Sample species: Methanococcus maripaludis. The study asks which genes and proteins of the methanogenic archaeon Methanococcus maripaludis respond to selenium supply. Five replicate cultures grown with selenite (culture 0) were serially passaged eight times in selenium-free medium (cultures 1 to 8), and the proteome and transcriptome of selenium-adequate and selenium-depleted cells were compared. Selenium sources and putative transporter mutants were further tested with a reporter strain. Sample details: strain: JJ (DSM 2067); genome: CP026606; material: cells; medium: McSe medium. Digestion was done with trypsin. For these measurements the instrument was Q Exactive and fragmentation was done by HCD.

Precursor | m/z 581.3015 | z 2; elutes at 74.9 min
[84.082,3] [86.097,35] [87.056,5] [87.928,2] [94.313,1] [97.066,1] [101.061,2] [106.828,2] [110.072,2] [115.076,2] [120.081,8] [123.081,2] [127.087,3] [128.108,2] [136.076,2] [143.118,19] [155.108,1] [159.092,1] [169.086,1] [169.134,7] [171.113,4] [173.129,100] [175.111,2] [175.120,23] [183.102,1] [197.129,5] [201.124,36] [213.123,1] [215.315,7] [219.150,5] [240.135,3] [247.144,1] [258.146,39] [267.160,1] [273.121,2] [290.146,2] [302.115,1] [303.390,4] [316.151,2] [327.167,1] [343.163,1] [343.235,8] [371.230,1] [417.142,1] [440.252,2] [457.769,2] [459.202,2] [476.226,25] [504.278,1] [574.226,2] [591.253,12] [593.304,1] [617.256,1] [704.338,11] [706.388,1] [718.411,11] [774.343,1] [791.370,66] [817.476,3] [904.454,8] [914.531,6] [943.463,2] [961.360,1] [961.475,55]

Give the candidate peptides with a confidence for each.
* SLGISIDWDR - 99%

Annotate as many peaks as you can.
173.129 -> a2; 791.370 -> y6; 961.475 -> y8; 258.146 -> b3; 201.124 -> b2; 86.097 -> L/I immonium; 476.226 -> y3; 175.120 -> y1; 143.118 -> internal-LG-CO; 591.253 -> y4; 704.338 -> y5; 343.235 -> a4; 904.454 -> y7; 171.113 -> internal-LG; 240.135 -> b3-H2O; 316.151 -> internal-SID; 943.463 -> y8-H2O; 273.121 -> y2-NH3; 440.252 -> b5-H2O; 574.226 -> y4-NH3; 459.202 -> y3-NH3; 290.146 -> y2; 371.230 -> b4; 417.142 -> internal-DWD; 774.343 -> y6-NH3; 302.115 -> internal-DW; 159.092 -> W immonium